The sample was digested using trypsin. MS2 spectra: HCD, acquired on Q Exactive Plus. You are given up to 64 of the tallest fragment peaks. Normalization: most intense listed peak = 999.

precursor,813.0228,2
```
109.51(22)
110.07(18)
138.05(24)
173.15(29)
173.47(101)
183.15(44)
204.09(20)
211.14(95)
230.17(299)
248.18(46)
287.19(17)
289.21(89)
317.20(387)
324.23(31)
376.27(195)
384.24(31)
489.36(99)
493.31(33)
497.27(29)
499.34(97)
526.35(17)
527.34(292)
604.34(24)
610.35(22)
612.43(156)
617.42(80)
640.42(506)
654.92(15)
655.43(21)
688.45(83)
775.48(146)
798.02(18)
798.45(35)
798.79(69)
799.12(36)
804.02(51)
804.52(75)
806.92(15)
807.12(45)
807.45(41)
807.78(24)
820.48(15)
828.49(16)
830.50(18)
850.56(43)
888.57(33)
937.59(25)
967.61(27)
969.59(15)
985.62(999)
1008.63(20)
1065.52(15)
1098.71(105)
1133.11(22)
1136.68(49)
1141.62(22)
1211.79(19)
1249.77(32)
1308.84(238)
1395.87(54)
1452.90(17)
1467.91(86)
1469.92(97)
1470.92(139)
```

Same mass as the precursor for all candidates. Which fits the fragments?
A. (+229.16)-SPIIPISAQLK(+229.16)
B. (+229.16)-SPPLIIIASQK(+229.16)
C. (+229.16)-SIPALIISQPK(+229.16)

Option A.

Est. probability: 99%
Fragment ions:
PI-CO internal	183.15
PI internal	211.14
intact tag	230.17
a1	289.21
b1	317.20
PII internal	324.23
y1	376.27
y2	489.36
y7++	493.31
PISAQ internal	497.27
a3	499.34
b3	527.34
PISAQL internal	610.35
a4	612.43
y3	617.42
b4	640.42
y10++	654.92
y10++ isotope	655.43
y4	688.45
y5	775.48
prec-H2O++	804.02
prec-H2O++ isotope	804.52
b6	850.56
y6	888.57
b7	937.59
y7-H2O	967.61
y7	985.62
b8	1008.63
y8	1098.71
b9	1136.68
y9	1211.79
b10	1249.77
y10	1308.84